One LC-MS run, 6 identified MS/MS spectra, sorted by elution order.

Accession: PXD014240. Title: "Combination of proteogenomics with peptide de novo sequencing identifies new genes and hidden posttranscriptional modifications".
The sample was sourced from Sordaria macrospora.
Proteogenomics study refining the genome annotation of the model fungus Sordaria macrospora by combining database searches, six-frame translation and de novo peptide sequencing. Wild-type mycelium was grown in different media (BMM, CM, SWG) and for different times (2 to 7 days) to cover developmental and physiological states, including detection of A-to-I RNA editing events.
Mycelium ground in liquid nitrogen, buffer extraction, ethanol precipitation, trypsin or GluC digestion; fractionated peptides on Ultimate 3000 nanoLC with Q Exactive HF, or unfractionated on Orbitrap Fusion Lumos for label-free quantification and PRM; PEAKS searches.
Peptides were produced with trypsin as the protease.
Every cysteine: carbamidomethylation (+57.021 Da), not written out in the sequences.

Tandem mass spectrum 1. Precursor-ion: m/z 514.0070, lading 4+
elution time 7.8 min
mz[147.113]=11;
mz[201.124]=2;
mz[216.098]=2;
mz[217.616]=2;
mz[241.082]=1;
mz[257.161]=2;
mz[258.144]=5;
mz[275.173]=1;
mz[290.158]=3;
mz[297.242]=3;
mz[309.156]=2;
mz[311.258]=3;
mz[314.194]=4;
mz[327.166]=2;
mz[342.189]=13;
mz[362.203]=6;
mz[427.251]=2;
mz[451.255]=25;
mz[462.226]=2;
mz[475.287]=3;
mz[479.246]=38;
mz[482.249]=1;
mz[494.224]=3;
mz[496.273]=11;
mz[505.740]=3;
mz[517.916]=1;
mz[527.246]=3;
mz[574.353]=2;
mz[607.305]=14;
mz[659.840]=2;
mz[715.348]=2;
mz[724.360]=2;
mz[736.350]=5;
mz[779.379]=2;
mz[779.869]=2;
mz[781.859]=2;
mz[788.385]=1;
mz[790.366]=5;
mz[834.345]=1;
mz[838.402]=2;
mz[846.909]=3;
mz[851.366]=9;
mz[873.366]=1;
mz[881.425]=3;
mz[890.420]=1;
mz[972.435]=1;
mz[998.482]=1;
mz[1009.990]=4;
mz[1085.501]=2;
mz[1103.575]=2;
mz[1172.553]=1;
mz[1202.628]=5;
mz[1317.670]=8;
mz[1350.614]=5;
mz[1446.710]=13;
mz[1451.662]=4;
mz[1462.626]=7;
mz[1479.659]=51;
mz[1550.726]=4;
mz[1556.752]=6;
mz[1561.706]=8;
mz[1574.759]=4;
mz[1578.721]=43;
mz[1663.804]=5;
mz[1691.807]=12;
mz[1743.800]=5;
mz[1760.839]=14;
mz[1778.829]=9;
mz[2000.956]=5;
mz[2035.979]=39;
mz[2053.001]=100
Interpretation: RGQHQEDVERDEVLSQK, 99%
Share of listed intensity explained: 79%
Cleavages seen: 12 of 16
Neutral mass: 2051.999 Da
Identified fragments:
2053.001  prec
1479.659  b12
1578.721  b13
479.246  b4
451.255  a4
1760.839  b15-H2O
607.305  b5
1446.710  y12
342.189  b3
1691.807  b14
147.113  y1
851.366  b7
1778.829  b15
1317.670  y11
1561.706  b13-NH3
1462.626  b12-NH3
362.203  y3
1556.752  y13-H2O
1350.614  b11
736.350  b6
258.144  y2-NH3
1663.804  a14
1202.628  y10
1550.726  a13
314.194  a3
1451.662  a12
1574.759  y13
475.287  y4
257.161  y2-H2O
216.098  internal SQ
779.379  y13-NH3^2+
574.353  y5
462.226  b4-NH3
715.348  y12-NH3^2+
1103.575  y9
201.124  internal LS
834.345  b7-NH3
275.173  y2

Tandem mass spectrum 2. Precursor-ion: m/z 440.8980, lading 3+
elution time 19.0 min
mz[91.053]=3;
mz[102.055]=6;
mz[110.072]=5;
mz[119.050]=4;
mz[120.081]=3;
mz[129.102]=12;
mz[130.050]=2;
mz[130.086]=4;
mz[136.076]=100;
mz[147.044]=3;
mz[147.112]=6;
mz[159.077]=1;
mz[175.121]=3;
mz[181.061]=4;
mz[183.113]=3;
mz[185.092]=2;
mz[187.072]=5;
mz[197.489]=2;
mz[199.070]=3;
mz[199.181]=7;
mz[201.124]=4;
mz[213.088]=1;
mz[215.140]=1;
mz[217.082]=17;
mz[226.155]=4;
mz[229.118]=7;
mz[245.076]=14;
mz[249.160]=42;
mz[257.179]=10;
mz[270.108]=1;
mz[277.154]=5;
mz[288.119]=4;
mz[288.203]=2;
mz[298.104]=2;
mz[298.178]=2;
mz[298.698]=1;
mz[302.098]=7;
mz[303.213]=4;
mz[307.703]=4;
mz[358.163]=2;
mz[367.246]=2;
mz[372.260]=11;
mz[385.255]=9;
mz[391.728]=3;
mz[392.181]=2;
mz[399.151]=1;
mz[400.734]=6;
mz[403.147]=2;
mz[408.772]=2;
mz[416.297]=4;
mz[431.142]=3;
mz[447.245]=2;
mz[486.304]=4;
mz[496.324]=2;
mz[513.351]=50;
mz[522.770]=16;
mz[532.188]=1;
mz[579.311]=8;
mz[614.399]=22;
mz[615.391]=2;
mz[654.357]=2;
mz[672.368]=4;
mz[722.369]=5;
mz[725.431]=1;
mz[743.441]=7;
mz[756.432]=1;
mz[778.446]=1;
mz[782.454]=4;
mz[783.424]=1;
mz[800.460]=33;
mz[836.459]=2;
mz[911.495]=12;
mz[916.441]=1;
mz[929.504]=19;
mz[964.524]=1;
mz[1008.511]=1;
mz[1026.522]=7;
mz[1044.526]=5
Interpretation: YLDEGETPIRK, 99%
Share of listed intensity explained: 81%
Cleavages seen: 10 of 10
Neutral mass: 1319.672 Da
Identified fragments:
136.076  imm(Y)
513.351  y4
249.160  a2
800.460  y7
614.399  y5
929.504  y8
217.082  internal DE-CO
522.770  y9^2+
245.076  internal DE
911.495  y8-H2O
129.102  y1-H2O
257.179  y4^2+
579.311  y10^2+
302.098  internal DEG
1026.522  y9-H2O
229.118  internal LD
743.441  y6
147.112  y1
400.734  y7^2+
102.055  imm(E)
277.154  b2
187.072  internal EG
1044.526  y9
782.454  y7-H2O
288.119  internal GET
307.703  y5^2+
130.086  y1-NH3
416.297  y3
303.213  y2
201.124  internal LD-CO
431.142  internal DEGE
391.728  y7-H2O^2+
367.246  internal PIR
392.181  b3
496.324  y4-NH3
358.163  internal LDE
159.077  internal EG-CO
270.108  internal GET-H2O
298.698  y5-H2O^2+
725.431  y6-H2O

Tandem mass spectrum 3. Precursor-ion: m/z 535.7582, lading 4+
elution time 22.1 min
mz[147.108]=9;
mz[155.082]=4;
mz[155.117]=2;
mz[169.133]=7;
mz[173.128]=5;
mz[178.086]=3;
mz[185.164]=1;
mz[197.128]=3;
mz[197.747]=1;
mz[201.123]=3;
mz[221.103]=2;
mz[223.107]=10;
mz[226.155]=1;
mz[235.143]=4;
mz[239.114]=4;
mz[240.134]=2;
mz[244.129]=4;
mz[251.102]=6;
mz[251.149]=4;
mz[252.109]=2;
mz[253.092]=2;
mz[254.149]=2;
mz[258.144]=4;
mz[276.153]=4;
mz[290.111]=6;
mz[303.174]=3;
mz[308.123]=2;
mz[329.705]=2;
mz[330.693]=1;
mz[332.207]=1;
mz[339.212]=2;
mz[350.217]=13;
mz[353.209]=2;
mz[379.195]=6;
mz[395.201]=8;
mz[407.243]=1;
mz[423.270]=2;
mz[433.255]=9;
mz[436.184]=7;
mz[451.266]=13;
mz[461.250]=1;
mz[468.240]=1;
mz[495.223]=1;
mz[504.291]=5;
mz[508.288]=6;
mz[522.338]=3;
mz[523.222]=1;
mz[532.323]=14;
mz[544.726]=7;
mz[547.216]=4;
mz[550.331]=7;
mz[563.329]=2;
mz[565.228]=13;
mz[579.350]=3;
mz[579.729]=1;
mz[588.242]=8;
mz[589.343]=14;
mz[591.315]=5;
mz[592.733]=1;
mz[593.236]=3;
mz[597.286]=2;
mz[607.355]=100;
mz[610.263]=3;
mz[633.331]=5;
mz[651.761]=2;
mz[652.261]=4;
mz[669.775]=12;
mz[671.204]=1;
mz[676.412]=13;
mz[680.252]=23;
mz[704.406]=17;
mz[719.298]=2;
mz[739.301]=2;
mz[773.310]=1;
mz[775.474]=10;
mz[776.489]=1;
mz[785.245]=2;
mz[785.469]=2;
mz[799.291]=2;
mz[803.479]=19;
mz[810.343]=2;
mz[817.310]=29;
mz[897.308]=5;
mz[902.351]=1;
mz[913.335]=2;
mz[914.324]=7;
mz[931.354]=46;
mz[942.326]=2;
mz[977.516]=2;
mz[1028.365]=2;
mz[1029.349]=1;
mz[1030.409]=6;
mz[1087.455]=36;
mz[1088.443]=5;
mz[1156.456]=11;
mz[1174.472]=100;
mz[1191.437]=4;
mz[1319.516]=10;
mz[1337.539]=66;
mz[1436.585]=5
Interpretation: VIHTVGPVYSGVNHDECEK, 99%
Share of listed intensity explained: 82%
Cleavages seen: 15 of 18
Neutral mass: 2139.004 Da
Identified fragments:
1174.472  y10
607.355  b6
1337.539  y11
931.354  y7
1087.455  y9
817.310  y6
680.252  y5
803.479  b8
704.406  b7
532.323  b5-H2O
589.343  b6-H2O
565.228  y4
350.217  b3
451.266  b4
676.412  a7
1156.456  y10-H2O
1319.516  y11-H2O
775.474  a8
223.107  internal YS-CO
433.255  b4-H2O
395.201  internal HTVG
169.133  internal PV-CO
436.184  y3
914.324  y7-NH3
550.331  b5
290.111  internal YSG-H2O
251.102  internal YS
1030.409  y8
1436.585  y12
173.128  internal TV-CO
258.144  y2-H2O
155.082  internal GP
239.114  internal HT
276.153  y2
547.216  y4-H2O
251.149  internal IH
244.129  internal SGV
197.128  internal PV
522.338  a5
201.123  internal TV
221.103  internal HT-H2O
785.469  b8-H2O
254.149  internal VGP
799.291  y6-H2O
308.123  internal YSG
252.109  internal NH
913.335  y7-H2O
253.092  internal HD
423.270  a4
185.164  a2
332.207  b3-H2O

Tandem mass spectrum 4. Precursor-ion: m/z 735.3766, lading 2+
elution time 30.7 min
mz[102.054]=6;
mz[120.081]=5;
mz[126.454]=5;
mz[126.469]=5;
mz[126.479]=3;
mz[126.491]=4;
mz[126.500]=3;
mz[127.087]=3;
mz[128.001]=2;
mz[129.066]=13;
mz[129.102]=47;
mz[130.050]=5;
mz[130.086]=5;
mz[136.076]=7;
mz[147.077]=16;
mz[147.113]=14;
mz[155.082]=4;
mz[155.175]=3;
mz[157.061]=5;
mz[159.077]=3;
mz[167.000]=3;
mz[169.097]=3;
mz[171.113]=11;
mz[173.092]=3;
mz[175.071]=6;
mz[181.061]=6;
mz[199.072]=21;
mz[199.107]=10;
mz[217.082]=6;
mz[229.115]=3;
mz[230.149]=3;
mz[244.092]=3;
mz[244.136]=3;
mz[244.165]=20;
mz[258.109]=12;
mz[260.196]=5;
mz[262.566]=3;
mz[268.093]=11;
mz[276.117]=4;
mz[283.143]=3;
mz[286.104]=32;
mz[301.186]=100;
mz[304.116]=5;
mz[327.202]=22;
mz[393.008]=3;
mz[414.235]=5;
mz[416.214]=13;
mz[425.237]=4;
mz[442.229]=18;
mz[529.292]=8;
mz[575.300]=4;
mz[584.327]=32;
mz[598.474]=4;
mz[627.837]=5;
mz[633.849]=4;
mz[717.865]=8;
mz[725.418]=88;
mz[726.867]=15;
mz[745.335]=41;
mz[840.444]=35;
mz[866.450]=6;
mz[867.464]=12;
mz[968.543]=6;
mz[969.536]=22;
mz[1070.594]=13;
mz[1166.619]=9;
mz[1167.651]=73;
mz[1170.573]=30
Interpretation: (+42.01)-SSSPTKDPVLDGPK, 99%
Share of listed intensity explained: 63%
Cleavages seen: 11 of 13
Neutral mass: 1468.739 Da
Identified fragments:
301.186  y3
725.418  y7
129.102  y1-H2O
745.335  b7
840.444  y8
286.104  b3-H2O
327.202  internal PTK
199.072  b2-H2O
244.165  y2
442.229  internal PTKD
147.077  internal SS-CO
726.867  prec-NH3^2+
147.113  y1
416.214  y4
171.113  internal PT-CO
199.107  internal PT
529.292  y5
217.082  b2
968.543  y9
175.071  internal SS
102.054  a1
157.061  internal SS-H2O
130.086  y1-NH3
304.116  b3
414.235  internal SPTK
130.050  b1
155.082  internal GP
276.117  a3
425.237  internal DPVL
230.149  internal TK
127.087  internal GP-CO

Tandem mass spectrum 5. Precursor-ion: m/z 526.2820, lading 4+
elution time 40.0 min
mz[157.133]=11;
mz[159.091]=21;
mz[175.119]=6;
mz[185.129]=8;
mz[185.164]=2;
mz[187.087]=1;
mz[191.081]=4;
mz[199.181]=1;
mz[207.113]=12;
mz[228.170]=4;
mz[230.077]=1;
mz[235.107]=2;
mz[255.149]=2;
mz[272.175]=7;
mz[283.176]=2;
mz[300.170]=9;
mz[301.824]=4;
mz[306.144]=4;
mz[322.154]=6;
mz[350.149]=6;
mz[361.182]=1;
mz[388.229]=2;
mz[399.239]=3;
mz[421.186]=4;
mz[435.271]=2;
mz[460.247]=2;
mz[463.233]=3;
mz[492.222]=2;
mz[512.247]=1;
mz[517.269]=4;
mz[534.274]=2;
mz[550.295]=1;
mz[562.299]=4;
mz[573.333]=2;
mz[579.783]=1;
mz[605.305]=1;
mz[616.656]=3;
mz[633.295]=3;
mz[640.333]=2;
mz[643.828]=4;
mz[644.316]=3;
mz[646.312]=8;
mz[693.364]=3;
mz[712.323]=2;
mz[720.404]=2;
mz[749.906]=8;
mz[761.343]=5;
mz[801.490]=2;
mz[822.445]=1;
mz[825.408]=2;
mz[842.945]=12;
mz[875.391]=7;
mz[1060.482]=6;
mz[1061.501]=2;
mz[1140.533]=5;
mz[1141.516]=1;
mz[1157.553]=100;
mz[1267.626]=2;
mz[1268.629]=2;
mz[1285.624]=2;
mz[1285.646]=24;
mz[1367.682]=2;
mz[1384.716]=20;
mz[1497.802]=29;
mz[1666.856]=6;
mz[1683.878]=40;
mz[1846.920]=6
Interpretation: IAAYWLVKPGKNDEENVR, 99%
Share of listed intensity explained: 83%
Cleavages seen: 14 of 17
Neutral mass: 2101.099 Da
Identified fragments:
1157.553  y10
1683.878  y14
1497.802  y13
1285.646  y11
159.091  imm(W)
1384.716  y12
207.113  internal AY-CO
157.133  a2
300.170  internal WL
185.129  b2
646.312  y5
875.391  y7
272.175  internal WL-CO
1666.856  y14-NH3
350.149  internal YW
1846.920  y15
175.119  y1
322.154  internal YW-CO
1060.482  y9
761.343  y6
1140.533  y10-NH3
421.186  internal AYW
306.144  internal AAY
517.269  y4
228.170  a3
562.299  internal YWLV
399.239  internal WLV
463.233  internal YWL
388.229  y3
235.107  internal AY
1268.629  y11-NH3
1267.626  y11-H2O
283.176  internal KPG
492.222  internal AAYW
1367.682  y12-NH3
605.305  b5
230.077  internal ND
512.247  internal PGKND

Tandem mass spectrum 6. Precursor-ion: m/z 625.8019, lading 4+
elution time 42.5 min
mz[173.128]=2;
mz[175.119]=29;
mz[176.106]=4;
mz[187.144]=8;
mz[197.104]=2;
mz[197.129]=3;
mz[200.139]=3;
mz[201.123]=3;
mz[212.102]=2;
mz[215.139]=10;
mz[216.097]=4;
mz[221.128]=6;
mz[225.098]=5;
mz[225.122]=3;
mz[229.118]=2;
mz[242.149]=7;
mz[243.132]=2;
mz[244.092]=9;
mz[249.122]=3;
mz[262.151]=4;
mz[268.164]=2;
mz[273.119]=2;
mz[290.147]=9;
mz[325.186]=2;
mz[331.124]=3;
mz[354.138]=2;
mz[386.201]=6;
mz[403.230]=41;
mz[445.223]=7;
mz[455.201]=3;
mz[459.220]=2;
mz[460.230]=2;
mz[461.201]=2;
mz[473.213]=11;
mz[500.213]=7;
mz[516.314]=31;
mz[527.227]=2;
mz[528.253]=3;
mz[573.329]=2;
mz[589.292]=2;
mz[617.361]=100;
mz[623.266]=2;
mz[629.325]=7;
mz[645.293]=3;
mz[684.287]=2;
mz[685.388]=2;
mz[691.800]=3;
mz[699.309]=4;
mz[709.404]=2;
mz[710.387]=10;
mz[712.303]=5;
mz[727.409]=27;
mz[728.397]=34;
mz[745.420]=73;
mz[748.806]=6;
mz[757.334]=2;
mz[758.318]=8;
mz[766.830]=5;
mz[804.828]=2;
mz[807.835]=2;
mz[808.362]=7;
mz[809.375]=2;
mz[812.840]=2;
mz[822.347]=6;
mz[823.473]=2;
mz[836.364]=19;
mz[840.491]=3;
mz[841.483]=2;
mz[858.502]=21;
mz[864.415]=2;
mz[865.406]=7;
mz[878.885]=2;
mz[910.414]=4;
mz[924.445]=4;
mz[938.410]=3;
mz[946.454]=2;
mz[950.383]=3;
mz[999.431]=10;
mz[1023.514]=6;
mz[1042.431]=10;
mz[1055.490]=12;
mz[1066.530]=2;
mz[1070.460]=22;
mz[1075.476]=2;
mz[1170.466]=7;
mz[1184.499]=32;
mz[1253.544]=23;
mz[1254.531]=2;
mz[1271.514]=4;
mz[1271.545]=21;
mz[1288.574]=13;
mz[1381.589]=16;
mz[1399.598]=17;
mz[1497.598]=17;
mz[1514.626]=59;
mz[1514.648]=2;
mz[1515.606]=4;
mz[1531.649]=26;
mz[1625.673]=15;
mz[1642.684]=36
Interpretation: FTSHPEHYANSQDQLQTILDR, 99%
Share of listed intensity explained: 75%
Cleavages seen: 17 of 20
Neutral mass: 2499.178 Da
Identified fragments:
617.361  y5
745.420  y6
1514.626  b13
403.230  y3
1642.684  b14
728.397  y6-NH3
1184.499  b10
516.314  y4
175.119  y1
727.409  y6-H2O
1070.460  b9
858.502  y7
1271.545  b11
836.364  b7
1399.598  b12
1497.598  b13-NH3
1381.589  b12-H2O
1625.673  b14-NH3
473.213  b4
999.431  b8
215.139  internal TI
244.092  internal QD
290.147  y2
187.144  internal TI-CO
242.149  internal QL
500.213  b8^2+
748.806  b13-H2O^2+
221.128  a2
386.201  y3-NH3
712.303  internal PEHYAN
225.098  internal SH
699.309  b6
216.097  internal SQ
197.129  internal TI-H2O
840.491  y7-H2O
331.124  internal SQD
249.122  b2
201.123  internal LD-CO
455.201  b4-H2O
527.227  internal PEHY
273.119  y2-NH3
197.104  internal SH-CO
229.118  internal LD
841.483  y7-NH3
812.840  b14-H2O^2+